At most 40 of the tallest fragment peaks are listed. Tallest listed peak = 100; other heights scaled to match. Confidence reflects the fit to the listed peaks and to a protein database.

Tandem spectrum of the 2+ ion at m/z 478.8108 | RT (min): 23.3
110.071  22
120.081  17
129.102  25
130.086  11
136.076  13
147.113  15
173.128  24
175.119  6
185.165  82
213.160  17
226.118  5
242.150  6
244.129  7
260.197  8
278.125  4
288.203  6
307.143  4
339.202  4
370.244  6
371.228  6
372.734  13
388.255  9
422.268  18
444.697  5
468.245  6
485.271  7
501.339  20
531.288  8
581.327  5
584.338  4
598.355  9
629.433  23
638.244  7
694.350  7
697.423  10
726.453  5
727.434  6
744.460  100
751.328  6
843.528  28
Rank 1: LVDKLQLK
Certainty: very strong
Other contenders: none close
Modifications: none | Elemental formula: C44H81N11O12 | Theoretical neutral mass: 955.6066 Da | Explained intensity: 73% | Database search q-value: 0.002 | Stretches of unproven order: none
Fragment assignments: 129.102 y1-18, 130.086 y1-17, 147.113 y1, 185.165 a2, 213.160 b2, 242.150 int. LQ, 244.129 int. DK, 260.197 y2, 370.244 y3-18, 371.228 y3-17, 372.734 y6^2, 388.255 y3, 422.268 y7^2, 485.271 int. DKLQ, 501.339 y4, 629.433 y5, 697.423 b6, 726.453 y6-18, 727.434 y6-17, 744.460 y6, 843.528 y7

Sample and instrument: Material from Homo sapiens was analysed. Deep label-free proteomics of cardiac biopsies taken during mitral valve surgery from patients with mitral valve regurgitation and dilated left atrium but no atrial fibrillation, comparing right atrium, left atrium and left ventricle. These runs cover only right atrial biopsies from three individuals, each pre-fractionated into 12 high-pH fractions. Conditions of this sample: material: right atrium biopsy; clinical group: mitral valve regurgitation; fraction: 5. Proteolytic enzyme: trypsin. Note that the data were acquired on Q Exactive with HCD fragmentation.